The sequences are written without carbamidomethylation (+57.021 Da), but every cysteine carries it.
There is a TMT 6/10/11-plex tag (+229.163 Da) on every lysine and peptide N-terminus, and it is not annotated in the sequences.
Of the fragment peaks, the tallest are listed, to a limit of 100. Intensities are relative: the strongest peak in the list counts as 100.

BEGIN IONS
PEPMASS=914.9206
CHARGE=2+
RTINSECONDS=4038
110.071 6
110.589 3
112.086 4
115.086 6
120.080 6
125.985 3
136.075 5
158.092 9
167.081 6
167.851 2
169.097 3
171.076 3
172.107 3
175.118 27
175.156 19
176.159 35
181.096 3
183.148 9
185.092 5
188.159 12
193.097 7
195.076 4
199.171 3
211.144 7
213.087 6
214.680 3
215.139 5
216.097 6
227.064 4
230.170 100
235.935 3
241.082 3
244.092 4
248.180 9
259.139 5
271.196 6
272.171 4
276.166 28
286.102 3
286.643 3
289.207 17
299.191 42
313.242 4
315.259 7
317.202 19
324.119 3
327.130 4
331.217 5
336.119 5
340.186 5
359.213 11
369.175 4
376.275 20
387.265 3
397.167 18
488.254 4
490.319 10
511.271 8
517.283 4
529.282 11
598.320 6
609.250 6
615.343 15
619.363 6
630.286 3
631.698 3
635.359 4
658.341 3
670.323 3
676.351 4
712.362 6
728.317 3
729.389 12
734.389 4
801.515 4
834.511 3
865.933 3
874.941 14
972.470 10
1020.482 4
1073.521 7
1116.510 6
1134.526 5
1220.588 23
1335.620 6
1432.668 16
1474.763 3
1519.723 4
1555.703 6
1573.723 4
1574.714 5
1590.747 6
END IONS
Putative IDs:
#1 S[Phospho]PDFTNENPLETR: 0.99
Modifications: phosphorylation on S1
Error: +1.3 ppm
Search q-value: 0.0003
From protein: Sodium/potassium-transporting ATPase subunit alpha-1 (ATP1A1, P05023)
Protein's organism: Homo sapiens
Order taken from the database: N6-E7, P9-E11
Matched peaks:
112.086	immonium R-NH3
120.080	immonium F
158.092	y1-NH3
175.118	y1
230.170	tag ion
259.139	y2-NH3
276.166	y2
340.186	int(PLE)
369.175	a1
397.167	b1
511.271	b3-H3PO4
598.320	y5-NH3
609.250	b3
615.343	y5
658.341	b4-H3PO4
712.362	y6-NH3
729.389	y6
865.933	prec-H3PO4(2+)
972.470	y8
1073.521	y9
1116.510	b8-H3PO4
1220.588	y10
1335.620	y11
1432.668	y12

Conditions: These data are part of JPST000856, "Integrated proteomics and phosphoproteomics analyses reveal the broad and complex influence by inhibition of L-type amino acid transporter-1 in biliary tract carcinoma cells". The sample under study is from Homo sapiens. Experimental condition: strain: KKU-213; material: biliary tract cancer cells; extract: IMAC phosphopeptide enrichment. Proteolysis: trypsin. Tandem mass spectra were obtained on Q Exactive.